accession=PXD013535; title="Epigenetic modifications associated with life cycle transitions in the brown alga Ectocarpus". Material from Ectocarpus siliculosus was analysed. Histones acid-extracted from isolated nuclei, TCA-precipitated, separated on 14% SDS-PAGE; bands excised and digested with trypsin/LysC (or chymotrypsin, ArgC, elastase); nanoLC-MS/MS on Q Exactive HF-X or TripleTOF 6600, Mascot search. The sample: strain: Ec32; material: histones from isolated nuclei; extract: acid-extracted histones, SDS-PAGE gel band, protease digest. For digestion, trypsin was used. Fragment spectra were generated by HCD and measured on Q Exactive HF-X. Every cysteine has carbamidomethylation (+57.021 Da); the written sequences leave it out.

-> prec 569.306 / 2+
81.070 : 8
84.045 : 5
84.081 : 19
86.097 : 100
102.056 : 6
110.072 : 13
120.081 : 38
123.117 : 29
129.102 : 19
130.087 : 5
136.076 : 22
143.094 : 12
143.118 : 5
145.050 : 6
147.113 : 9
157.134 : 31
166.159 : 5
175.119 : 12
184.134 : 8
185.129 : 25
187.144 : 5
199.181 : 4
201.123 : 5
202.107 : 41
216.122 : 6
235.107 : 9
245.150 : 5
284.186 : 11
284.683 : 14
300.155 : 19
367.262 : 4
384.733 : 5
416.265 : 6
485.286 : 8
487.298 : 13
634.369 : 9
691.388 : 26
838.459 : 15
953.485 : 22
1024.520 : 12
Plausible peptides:
- IADFGFAALGR (very high, 99%)
PTMs: none; Chemical formula: C53H80N14O14; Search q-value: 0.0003; Species: Ectocarpus siliculosus
Peaks accounted for: 86.097 -> L/I immonium | 120.081 -> F immonium | 157.134 -> a2 | 175.119 -> y1 | 185.129 -> b2 | 300.155 -> b3 | 416.265 -> y4 | 487.298 -> y5 | 634.369 -> y6 | 691.388 -> y7 | 838.459 -> y8 | 953.485 -> y9 | 1024.520 -> y10